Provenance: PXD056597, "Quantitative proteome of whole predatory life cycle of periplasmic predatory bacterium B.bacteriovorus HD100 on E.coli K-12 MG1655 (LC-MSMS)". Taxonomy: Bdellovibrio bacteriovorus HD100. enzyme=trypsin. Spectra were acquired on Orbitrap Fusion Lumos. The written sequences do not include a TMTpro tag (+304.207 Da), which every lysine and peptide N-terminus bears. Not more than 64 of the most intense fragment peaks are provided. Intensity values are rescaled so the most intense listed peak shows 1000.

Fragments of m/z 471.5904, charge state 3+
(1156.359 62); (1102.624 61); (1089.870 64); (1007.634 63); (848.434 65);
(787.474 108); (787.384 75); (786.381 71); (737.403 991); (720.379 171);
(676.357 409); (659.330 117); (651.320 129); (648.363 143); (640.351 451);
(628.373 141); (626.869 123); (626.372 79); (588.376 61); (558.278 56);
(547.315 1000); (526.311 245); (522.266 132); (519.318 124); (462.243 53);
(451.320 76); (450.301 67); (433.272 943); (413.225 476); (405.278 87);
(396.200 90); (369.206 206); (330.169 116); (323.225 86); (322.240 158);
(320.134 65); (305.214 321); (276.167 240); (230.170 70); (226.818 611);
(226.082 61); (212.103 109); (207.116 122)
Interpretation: QNEPNIHTR (confidence 99%)
Mods: only the fixed ones | Chemical formula: C53[13C]7H98N18[15N]2O19 | Calculated monoisotopic mass: 1411.7493 Da | Error: +0.1 ppm | Matched intensity: 71% | Cleavages seen: 7 of 8 | Protein: PA14 domain-containing protein (Bd3184, Q6MIH4) | Organism: Bdellovibrio bacteriovorus
Ions assigned:
y3++: 207.12
PN internal: 212.10
y2: 276.17
intact tag: 305.21
y6++: 369.21
y3-NH3: 396.20
a1: 405.28
y3: 413.23
b1: 433.27
PNIH internal: 462.24
a2: 519.32
y4: 526.31
b2: 547.32
y5: 640.35
a3: 648.36
b3-NH3: 659.33
b3: 676.36
y6-NH3: 720.38
y6: 737.40
y7-H2O: 848.43